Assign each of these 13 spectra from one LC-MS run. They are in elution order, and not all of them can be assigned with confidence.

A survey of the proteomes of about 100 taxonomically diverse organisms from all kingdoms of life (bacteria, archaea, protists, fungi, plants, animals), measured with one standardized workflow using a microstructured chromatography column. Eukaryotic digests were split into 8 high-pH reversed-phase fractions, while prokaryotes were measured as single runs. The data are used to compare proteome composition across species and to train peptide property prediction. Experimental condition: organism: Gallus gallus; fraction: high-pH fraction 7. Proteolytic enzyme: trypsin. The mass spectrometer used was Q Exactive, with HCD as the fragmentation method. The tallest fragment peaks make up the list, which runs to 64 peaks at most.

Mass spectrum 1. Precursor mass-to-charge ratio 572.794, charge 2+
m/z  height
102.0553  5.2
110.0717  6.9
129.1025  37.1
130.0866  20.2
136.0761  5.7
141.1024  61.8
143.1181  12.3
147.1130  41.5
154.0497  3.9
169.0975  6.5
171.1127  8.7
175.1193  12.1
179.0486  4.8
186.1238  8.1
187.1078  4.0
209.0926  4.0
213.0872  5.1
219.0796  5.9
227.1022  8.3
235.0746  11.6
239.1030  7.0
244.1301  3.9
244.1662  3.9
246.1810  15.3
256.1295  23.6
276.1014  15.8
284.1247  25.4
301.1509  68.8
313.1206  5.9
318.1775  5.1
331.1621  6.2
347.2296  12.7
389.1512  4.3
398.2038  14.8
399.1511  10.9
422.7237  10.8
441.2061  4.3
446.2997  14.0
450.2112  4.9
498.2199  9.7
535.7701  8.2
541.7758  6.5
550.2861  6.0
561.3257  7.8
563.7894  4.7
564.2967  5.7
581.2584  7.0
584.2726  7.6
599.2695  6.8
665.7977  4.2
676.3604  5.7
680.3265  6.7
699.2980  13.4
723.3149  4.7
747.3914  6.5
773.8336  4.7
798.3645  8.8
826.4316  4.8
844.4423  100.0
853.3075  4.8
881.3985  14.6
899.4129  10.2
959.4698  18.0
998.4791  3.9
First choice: K(cam)DPADDVTVK
Confidence: fair
Lower-ranked matches: (cam)-KDPADDVTVK - speculative
Measured neutral mass: 1143.573 Da
Fragment assignments for the leading candidate: {"844.4423": "y8", "301.1509": "b2", "141.1024": "internal PA-CO", "147.1130": "y1", "129.1025": "y1-H2O", "284.1247": "b2-NH3", "130.0866": "y1-NH3", "959.4698": "y9", "246.1810": "y2", "398.2038": "b3", "881.3985": "b8-H2O", "446.2997": "y4", "699.2980": "b6", "347.2296": "y3", "399.1511": "internal DPAD", "422.7237": "y8 2+", "899.4129": "b8", "498.2199": "internal PADDV", "798.3645": "b7", "561.3257": "y5", "584.2726": "b5", "599.2695": "internal PADDVT", "169.0975": "internal PA", "747.3914": "y7", "213.0872": "internal DP", "450.2112": "b8 2+", "826.4316": "y8-H2O", "563.7894": "precursor-H2O 2+", "441.2061": "b8-H2O 2+", "998.4791": "b9"}

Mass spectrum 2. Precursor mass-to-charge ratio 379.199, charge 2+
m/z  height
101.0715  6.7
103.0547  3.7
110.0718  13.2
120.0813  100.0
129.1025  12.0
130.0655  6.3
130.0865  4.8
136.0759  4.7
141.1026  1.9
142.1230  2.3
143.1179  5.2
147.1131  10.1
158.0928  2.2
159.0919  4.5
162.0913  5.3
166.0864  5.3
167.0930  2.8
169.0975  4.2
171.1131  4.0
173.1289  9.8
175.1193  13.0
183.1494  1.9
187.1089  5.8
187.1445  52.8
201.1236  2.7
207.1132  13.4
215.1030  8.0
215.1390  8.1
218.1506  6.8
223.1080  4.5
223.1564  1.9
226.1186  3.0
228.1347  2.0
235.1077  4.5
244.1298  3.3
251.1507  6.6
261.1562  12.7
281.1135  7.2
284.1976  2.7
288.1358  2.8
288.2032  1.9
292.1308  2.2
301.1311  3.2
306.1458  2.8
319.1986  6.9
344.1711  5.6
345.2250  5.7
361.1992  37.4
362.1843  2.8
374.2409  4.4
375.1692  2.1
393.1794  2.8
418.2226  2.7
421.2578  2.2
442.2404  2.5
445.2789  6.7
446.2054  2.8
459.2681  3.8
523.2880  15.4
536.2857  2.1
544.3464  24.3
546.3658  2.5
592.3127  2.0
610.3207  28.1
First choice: FSGFTAK
Confidence: firm
Lower-ranked matches: none found
Modifications: none
Molecular formula: C36H52N8O10
Monoisotopic mass: 756.3806 Da
Measured neutral mass: 756.383 Da
Fragment assignments: {"120.0813": "immonium F", "610.3207": "y6", "523.2880": "y5", "207.1132": "a2", "129.1025": "y1-H2O", "147.1131": "y1", "319.1986": "y3", "218.1506": "y2", "130.0865": "y1-NH3", "235.1077": "b2", "306.1458": "internal GFT", "288.1358": "internal GFT-H2O", "393.1794": "internal SGFT", "201.1236": "y2-NH3", "292.1308": "b3", "592.3127": "y6-H2O"}

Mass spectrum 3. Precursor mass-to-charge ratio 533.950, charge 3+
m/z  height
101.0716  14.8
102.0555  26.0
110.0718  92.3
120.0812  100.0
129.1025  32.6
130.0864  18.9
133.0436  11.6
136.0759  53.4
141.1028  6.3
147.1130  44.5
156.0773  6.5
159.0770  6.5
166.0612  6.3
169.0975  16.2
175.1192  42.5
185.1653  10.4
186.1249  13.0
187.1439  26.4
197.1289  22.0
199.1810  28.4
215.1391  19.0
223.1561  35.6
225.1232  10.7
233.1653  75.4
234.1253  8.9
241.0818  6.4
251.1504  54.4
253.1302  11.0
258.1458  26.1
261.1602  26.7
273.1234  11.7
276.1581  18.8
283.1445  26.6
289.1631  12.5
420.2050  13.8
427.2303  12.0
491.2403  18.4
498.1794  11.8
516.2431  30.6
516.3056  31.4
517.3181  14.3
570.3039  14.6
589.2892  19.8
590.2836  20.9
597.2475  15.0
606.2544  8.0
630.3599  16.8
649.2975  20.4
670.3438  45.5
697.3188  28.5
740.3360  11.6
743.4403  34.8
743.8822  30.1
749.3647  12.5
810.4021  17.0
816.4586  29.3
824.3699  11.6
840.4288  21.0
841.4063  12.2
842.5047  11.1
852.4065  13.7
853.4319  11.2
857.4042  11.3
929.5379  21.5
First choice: LFAEC(cam)HVINPSK(cam)K
Confidence: fair
Lower-ranked matches: none found
Measured neutral mass: 1598.828 Da
Fragment assignments: {"120.0812": "immonium F", "110.0718": "immonium H", "233.1653": "a2", "670.3438": "y11 2+", "147.1130": "y1", "743.4403": "y6", "129.1025": "y1-H2O", "516.3056": "y4", "743.8822": "y12 2+", "261.1602": "b2", "102.0555": "immonium E", "130.0864": "y1-NH3", "630.3599": "y5", "570.3039": "y9 2+", "420.2050": "b7-H2O 2+", "498.1794": "internal AEC(cam)H", "133.0436": "immonium C(cam)", "857.4042": "b7", "842.5047": "y7"}

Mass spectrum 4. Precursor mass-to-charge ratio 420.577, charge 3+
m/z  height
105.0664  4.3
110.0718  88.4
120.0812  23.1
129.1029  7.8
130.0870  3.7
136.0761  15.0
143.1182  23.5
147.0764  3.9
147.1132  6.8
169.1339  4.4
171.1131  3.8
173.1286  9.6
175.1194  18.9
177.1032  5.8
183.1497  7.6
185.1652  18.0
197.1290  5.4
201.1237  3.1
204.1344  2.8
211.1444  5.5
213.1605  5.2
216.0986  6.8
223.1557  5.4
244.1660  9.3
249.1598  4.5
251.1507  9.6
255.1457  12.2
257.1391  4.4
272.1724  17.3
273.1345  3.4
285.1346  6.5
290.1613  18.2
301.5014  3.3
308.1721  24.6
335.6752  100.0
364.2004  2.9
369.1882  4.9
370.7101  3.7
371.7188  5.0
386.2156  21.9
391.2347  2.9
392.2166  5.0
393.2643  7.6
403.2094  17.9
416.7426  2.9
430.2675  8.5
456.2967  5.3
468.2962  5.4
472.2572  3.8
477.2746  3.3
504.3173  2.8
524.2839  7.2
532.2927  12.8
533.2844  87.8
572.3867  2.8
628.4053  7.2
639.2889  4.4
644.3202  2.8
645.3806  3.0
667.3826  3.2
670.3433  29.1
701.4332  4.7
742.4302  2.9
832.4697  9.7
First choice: VLSQMEK(cam)IVR
Confidence: tentative
Lower-ranked matches: none found
Measured neutral mass: 1258.709 Da
Fragment assignments: {"175.1194": "y1", "185.1652": "a2", "832.4697": "y6", "524.2839": "y8 2+", "213.1605": "b2", "701.4332": "y5", "472.2572": "y7-NH3 2+", "416.7426": "y6 2+", "572.3867": "y4"}

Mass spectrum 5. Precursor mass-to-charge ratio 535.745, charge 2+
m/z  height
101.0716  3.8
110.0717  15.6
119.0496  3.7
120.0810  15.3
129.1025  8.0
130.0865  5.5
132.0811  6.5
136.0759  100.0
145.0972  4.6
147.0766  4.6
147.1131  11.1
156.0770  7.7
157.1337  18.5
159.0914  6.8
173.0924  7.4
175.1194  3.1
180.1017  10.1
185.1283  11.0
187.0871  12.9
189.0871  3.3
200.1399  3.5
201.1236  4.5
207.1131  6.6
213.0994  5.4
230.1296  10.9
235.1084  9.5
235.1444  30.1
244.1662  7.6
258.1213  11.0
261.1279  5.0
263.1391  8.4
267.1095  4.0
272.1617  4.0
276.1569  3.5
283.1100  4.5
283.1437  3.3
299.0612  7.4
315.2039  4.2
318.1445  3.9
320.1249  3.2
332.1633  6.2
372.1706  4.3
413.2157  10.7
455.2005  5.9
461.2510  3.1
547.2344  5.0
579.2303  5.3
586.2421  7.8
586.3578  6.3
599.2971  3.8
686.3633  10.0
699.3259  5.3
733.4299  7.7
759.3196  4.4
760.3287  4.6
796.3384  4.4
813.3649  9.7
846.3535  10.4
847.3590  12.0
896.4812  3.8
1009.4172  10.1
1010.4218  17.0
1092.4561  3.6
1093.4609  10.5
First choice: AWNLMNQGH
Confidence: good
Lower-ranked matches: none found
Modifications: none
Molecular formula: C46H67N15O13S
Monoisotopic mass: 1069.4763 Da
Measured neutral mass: 1069.475 Da
Termini: one end was not made by the enzyme
Fragment assignments: {"110.0717": "immonium H", "258.1213": "b2", "230.1296": "a2", "813.3649": "y7", "586.2421": "y5", "156.0770": "y1", "159.0914": "immonium W", "455.2005": "y4", "213.0994": "y2", "699.3259": "y6", "796.3384": "y7-NH3", "372.1706": "b3", "101.0716": "immonium Q"}

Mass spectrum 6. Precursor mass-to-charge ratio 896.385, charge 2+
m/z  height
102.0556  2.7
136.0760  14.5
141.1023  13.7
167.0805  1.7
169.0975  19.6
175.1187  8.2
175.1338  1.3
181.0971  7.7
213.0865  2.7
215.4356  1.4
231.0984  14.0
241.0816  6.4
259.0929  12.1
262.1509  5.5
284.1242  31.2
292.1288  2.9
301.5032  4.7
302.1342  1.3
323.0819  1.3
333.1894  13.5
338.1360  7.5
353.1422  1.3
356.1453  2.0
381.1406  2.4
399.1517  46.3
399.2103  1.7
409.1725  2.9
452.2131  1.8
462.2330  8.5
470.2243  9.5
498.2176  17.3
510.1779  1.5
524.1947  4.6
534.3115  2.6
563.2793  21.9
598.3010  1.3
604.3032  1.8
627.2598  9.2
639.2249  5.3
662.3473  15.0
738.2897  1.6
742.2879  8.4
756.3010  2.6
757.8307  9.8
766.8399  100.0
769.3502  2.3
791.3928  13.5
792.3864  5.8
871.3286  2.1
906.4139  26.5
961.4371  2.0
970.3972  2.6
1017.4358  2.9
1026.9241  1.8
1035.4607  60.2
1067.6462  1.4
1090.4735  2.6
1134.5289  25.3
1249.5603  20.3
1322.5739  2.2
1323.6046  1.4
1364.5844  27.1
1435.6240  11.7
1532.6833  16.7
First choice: EEPADDVEDEVTEASR via the M+1 peak
Confidence: firm
Lower-ranked matches: none found
Modifications: none
Molecular formula: C71H111N19O35
Monoisotopic mass: 1789.7490 Da
Measured neutral mass: 1790.755 Da (M+1 peak)
Fragment assignments: {"766.8399": "y14 2+", "1035.4607": "y9", "399.1517": "internal PADD", "284.1242": "internal PAD", "1364.5844": "y12", "906.4139": "y8", "1134.5289": "y10", "563.2793": "y5", "1249.5603": "y11", "169.0975": "internal PA", "498.2176": "internal PADDV", "1532.6833": "y14", "662.3473": "y6", "231.0984": "a2", "141.1023": "internal PA-CO", "333.1894": "y3", "791.3928": "y7", "259.0929": "b2", "1435.6240": "y13", "757.8307": "y14-H2O 2+", "627.2598": "internal PADDVE", "462.2330": "y4", "175.1187": "y1", "338.1360": "b3-H2O", "241.0816": "b2-H2O", "262.1509": "y2", "639.2249": "b6-H2O", "524.1947": "b5-H2O", "409.1725": "b4-H2O", "102.0556": "a1", "756.3010": "b7", "356.1453": "b3", "738.2897": "b7-H2O", "302.1342": "internal TEA"}

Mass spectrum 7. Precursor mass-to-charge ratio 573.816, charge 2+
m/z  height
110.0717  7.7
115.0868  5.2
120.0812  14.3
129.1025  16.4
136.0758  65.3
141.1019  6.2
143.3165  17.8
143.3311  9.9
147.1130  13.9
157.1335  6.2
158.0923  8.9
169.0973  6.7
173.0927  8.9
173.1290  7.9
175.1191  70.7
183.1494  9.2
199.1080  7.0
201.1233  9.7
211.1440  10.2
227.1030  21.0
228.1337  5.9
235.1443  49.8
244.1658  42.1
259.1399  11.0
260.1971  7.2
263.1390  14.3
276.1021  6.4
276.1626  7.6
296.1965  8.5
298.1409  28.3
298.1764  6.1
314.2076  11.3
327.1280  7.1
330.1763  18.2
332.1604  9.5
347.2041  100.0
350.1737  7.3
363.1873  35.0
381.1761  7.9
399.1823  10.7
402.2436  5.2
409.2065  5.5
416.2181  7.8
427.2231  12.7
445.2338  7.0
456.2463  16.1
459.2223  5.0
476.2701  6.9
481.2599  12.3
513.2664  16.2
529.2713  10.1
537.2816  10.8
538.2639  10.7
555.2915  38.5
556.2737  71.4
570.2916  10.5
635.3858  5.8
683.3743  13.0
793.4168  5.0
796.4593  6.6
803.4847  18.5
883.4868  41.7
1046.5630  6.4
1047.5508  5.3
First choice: VYSLINPDPK via the M+1 peak
Confidence: firm
Lower-ranked matches: none found
Modifications: none
Molecular formula: C53H84N12O16
Monoisotopic mass: 1144.6128 Da
Measured neutral mass: 1145.617 Da (M+1 peak)
Fragment assignments: {"136.0758": "immonium Y", "235.1443": "a2", "244.1658": "y2", "883.4868": "y8", "129.1025": "y1-H2O", "456.2463": "y4", "263.1390": "b2", "147.1130": "y1", "683.3743": "y6", "314.2076": "internal SLI", "570.2916": "y5", "332.1604": "b3-H2O", "296.1965": "internal SLI-H2O", "350.1737": "b3", "327.1280": "internal NPD", "796.4593": "y7", "1046.5630": "y9"}

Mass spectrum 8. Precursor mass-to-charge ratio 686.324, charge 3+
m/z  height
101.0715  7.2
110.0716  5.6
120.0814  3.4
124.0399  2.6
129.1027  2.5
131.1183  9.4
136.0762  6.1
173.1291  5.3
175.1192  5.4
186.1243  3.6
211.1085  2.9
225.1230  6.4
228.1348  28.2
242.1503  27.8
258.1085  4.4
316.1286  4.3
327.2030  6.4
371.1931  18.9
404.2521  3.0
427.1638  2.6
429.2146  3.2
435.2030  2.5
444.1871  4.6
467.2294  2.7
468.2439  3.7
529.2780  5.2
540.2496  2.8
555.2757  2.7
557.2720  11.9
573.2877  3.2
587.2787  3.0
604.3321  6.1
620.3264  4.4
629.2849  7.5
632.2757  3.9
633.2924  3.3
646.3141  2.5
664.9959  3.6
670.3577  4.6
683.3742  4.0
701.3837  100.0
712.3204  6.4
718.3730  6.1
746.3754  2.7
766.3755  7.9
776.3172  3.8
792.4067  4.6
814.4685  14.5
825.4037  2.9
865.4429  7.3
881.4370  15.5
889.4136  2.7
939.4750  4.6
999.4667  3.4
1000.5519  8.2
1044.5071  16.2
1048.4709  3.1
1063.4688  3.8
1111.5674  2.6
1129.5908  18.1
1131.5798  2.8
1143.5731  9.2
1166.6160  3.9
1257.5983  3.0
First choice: LTDHLDAVQSSLM(ox)GHMER via the M+1 peak
Confidence: good
Lower-ranked matches: none found
Modifications: oxidation on M13
Molecular formula: C84H138N26O30S2
Monoisotopic mass: 2054.9514 Da
Measured neutral mass: 2055.950 Da (M+1 peak)
Fragment assignments: {"766.3755": "b7", "629.2849": "y5", "865.4429": "b8", "101.0715": "immonium Q", "712.3204": "y6-CH4SO", "110.0716": "immonium H", "175.1192": "y1", "776.3172": "y6", "1063.4688": "y9", "999.4667": "y9-CH4SO", "825.4037": "y7-CH4SO", "467.2294": "b4", "435.2030": "y3"}

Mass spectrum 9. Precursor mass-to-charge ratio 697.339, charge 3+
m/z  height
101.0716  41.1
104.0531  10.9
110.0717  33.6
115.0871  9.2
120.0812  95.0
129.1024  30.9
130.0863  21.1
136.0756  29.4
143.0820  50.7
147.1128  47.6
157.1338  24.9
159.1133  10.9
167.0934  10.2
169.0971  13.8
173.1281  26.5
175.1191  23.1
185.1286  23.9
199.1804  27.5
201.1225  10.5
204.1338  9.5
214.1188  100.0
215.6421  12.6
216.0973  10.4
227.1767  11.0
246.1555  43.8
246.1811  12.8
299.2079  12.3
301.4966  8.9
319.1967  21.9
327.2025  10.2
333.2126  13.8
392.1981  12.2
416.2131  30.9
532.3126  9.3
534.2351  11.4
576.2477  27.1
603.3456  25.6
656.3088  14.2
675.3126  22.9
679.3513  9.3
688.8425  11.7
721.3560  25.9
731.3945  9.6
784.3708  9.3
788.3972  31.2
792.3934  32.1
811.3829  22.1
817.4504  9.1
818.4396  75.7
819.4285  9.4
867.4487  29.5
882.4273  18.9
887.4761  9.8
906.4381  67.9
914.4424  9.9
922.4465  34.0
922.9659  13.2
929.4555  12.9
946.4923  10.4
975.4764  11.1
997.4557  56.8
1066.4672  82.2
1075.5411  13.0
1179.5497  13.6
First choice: NFH(cam)NQLADFQSQANVTAK
Confidence: tentative
Lower-ranked matches: (cam)-NFHNQLADFQSQANVTAK - speculative
Measured neutral mass: 2088.995 Da
Fragment assignments for the leading candidate: {"120.0812": "immonium F", "818.4396": "y8", "906.4381": "y16-NH3 2+", "997.4557": "b8", "147.1128": "y1", "101.0716": "immonium Q", "110.0717": "immonium H", "129.1024": "y1-H2O", "603.3456": "y6", "811.3829": "b6", "319.1967": "y3", "130.0863": "y1-NH3", "882.4273": "b7", "1075.5411": "y10-H2O", "929.4555": "y9-NH3", "201.1225": "y2-NH3", "946.4923": "y9", "731.3945": "y7", "532.3126": "y5"}

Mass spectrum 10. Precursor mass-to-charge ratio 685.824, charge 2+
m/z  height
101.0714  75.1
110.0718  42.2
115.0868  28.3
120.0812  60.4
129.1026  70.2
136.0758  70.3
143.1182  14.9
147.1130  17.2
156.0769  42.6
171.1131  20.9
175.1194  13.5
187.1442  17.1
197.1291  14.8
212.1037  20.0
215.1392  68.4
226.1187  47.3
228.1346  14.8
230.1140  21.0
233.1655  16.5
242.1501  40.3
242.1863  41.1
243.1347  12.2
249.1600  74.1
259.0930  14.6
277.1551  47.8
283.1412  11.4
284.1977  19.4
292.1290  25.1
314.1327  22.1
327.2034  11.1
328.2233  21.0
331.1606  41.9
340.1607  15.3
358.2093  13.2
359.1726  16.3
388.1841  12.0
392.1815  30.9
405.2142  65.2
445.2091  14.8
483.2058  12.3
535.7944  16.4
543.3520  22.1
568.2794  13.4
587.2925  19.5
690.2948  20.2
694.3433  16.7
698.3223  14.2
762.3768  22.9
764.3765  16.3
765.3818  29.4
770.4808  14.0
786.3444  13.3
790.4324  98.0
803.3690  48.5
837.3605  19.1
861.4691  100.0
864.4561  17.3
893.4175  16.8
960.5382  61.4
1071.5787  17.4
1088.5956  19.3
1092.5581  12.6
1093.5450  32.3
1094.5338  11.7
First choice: LYQYPNFGGPQS
Confidence: firm
Lower-ranked matches: none found
Modifications: none
Molecular formula: C64H87N15O19
Monoisotopic mass: 1369.6303 Da
Measured neutral mass: 1369.633 Da
Termini: one end was not made by the enzyme
Fragment assignments: {"101.0714": "immonium Q", "249.1600": "a2", "136.0758": "immonium Y", "405.2142": "b3", "120.0812": "immonium F", "803.3690": "y8", "277.1551": "b2", "331.1606": "y3", "314.1327": "y3-NH3", "212.1037": "internal GGP", "359.1726": "internal PNF", "340.1607": "internal GGPQ", "445.2091": "y5", "568.2794": "b4", "786.3444": "y8-NH3", "388.1841": "y4", "283.1412": "internal GPQ"}

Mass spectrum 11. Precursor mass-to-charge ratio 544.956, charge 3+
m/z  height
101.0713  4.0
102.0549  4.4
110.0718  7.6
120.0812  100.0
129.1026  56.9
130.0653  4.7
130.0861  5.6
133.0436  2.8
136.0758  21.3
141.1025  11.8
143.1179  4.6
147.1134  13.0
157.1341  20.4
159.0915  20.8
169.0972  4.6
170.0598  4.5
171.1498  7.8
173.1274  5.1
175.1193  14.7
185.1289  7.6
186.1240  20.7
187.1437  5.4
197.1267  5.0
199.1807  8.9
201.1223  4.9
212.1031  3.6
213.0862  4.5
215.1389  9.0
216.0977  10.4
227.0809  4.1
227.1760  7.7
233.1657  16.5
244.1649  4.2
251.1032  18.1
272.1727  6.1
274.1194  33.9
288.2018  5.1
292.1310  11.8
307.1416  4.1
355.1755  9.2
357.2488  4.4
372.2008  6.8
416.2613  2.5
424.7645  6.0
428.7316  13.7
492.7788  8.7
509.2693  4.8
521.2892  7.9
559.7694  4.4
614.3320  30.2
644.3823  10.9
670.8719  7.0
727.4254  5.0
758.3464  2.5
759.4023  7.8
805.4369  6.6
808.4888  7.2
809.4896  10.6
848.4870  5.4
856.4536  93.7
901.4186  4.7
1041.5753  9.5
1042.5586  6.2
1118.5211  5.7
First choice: GSFIWGKPDVEQIR via the M+1 peak
Confidence: firm
Lower-ranked matches: none found
Modifications: none
Molecular formula: C75H114N20O21
Monoisotopic mass: 1630.8467 Da
Measured neutral mass: 1631.846 Da (M+1 peak)
Fragment assignments: {"120.0812": "immonium F", "856.4536": "y7", "274.1194": "b3-H2O", "614.3320": "y10 2+", "159.0915": "immonium W", "186.1240": "internal GK", "175.1193": "y1", "428.7316": "y7 2+", "292.1310": "b3", "644.3823": "y5", "1041.5753": "y9", "492.7788": "y8 2+", "521.2892": "y9 2+", "759.4023": "y6", "670.8719": "y11 2+", "288.2018": "y2", "213.0862": "internal PD", "102.0549": "immonium E", "101.0713": "immonium Q", "416.2613": "y3"}

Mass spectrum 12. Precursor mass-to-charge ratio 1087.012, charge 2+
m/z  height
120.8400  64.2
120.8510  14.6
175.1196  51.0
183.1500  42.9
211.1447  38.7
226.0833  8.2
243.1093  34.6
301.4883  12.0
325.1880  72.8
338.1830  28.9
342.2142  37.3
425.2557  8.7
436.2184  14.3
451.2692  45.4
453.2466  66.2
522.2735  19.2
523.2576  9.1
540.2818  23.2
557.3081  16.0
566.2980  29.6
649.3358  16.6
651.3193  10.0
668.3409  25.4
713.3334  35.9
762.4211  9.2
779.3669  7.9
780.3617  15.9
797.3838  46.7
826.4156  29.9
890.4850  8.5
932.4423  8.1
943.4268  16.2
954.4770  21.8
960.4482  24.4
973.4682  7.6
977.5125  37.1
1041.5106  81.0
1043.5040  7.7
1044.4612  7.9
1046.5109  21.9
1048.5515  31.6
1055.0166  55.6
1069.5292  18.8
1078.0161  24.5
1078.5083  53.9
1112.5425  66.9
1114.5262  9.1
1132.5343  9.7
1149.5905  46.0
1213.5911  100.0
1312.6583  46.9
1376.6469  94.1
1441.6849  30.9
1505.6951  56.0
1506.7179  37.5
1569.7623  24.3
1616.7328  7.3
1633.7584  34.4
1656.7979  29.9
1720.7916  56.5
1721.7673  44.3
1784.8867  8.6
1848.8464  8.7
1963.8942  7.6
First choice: PLNQSQEYTASQIM(ox)DLYR
Confidence: firm
Lower-ranked matches: none found
Modifications: oxidation on M14
Molecular formula: C93H145N25O33S
Monoisotopic mass: 2172.0157 Da
Measured neutral mass: 2172.009 Da
Fragment assignments: {"1213.5911": "y10", "1376.6469": "y11", "1041.5106": "y8", "325.1880": "b3", "1112.5425": "y9", "453.2466": "b4", "1720.7916": "y14", "1505.6951": "y12", "1055.0166": "precursor-CH4SO 2+", "1078.5083": "precursor-NH3 2+", "175.1196": "y1", "1312.6583": "y11-CH4SO", "797.3838": "b7", "1149.5905": "y10-CH4SO", "451.2692": "y3", "183.1500": "a2", "211.1447": "b2", "977.5125": "y8-CH4SO", "713.3334": "y5", "243.1093": "internal NQ", "1633.7584": "y13", "1048.5515": "y9-CH4SO", "1656.7979": "y14-CH4SO", "826.4156": "y6", "566.2980": "y4", "338.1830": "y2", "668.3409": "b6", "1078.0161": "precursor-H2O 2+", "960.4482": "b8", "1569.7623": "y13-CH4SO", "540.2818": "b5", "954.4770": "y7", "522.2735": "b5-H2O", "649.3358": "y5-CH4SO", "943.4268": "b8-NH3", "780.3617": "b7-NH3", "436.2184": "b4-NH3", "651.3193": "b6-NH3", "1132.5343": "b10", "762.4211": "y6-CH4SO", "523.2576": "b5-NH3", "1114.5262": "b10-H2O", "1848.8464": "y15", "425.2557": "a4", "779.3669": "b7-H2O", "1044.4612": "b9-NH3", "1616.7328": "y13-NH3"}

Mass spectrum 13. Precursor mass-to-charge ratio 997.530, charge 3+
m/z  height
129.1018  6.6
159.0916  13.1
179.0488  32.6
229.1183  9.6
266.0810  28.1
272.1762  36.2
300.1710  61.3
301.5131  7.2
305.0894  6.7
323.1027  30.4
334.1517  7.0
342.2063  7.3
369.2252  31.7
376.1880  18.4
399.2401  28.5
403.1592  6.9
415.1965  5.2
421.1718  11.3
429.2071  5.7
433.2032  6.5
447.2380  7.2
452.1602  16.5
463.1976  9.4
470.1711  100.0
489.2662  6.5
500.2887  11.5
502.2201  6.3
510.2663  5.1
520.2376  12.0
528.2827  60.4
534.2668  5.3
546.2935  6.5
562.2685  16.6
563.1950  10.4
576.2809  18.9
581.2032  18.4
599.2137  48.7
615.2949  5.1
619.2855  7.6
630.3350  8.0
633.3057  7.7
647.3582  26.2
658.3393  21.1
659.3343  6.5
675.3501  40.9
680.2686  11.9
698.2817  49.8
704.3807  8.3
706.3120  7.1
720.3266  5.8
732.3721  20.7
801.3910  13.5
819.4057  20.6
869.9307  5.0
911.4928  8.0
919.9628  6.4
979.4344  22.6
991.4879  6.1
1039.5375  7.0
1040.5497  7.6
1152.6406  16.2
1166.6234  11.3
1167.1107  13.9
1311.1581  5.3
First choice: KTEEAVPSPKPEVMNTVLQNSDLLPPR via the M+1 peak
Confidence: fair
Lower-ranked matches: none found
Measured neutral mass: 2989.568 Da (M+1 peak)
Fragment assignments: {"272.1762": "y2", "369.2252": "y3", "658.3393": "b6", "819.4057": "b15 2+", "1152.6406": "y10", "1166.6234": "y21 2+", "911.4928": "y8", "1040.5497": "y9 isotope", "447.2380": "y8-H2O 2+", "1039.5375": "y9", "1311.1581": "b24 2+", "869.9307": "b16 2+"}